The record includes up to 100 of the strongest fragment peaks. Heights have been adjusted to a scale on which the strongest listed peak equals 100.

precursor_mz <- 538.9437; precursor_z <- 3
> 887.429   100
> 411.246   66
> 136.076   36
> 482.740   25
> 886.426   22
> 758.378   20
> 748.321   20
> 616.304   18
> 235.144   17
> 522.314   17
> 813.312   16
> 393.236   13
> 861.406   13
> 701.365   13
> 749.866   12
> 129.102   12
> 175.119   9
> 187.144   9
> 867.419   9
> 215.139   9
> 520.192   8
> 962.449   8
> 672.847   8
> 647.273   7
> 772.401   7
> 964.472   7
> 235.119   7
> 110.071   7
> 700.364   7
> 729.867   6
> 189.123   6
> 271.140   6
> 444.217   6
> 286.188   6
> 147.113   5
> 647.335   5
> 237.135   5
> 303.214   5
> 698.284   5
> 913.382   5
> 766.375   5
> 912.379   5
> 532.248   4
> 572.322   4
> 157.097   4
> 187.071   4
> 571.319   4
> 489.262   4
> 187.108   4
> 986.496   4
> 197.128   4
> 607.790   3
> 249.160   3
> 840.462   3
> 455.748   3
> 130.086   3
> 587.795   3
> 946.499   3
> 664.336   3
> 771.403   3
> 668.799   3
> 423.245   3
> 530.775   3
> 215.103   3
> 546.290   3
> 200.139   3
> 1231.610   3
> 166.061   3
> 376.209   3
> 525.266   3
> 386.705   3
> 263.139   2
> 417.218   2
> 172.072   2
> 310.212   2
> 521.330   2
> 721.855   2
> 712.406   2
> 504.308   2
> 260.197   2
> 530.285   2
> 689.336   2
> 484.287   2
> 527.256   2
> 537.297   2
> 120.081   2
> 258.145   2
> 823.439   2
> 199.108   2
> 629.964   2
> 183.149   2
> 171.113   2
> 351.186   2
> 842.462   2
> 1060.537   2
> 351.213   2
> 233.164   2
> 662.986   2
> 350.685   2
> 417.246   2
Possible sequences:
* VGNLGNNGNKTELER: 0.99
Formula: C65H111N23O25
Bond coverage: 11 of 14
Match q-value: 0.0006
From protein: Serine/arginine-rich splicing factor 3 (Srsf3, P84104)
Location: 14-28
Species: Mus musculus
Neutral mass: 1613.809 Da
Peptide ends: one end was not made by the enzyme
Order not shown by the fragments: G8-K10, L13-E14
Fragment assignments: 175.119: y1, 417.246: y3, 546.290: y4, 647.335: y5, 946.499: y8, 1060.537: y9, 530.775: y9^2, 587.795: y10^2, 1231.610: y11, 616.304: y11^2, 672.847: y12^2, 729.867: y13^2, 758.378: y14^2, 157.097: b2, 271.140: b3, 607.790: y11-17^2, 664.336: y12-17^2, 749.866: y14-17^2, 129.102: a2

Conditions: Sampled organism(s): Mus musculus. Anti-Flag immunoprecipitation eluates from Min6 cells were reduced with DTT, alkylated with iodoacetamide, digested with trypsin on 10 kDa filters (FASP), desalted on StageTips, and analysed by shotgun LC-MS/MS on an Orbitrap Fusion Lumos. Recorded for this sample: strain: Min6; material: pancreatic beta cell line cells; treatment: anti-Flag pull-down; extract: Flag immunoprecipitation eluate. The enzyme used for digestion was trypsin. Fragmentation: HCD; instrument: Orbitrap Fusion Lumos.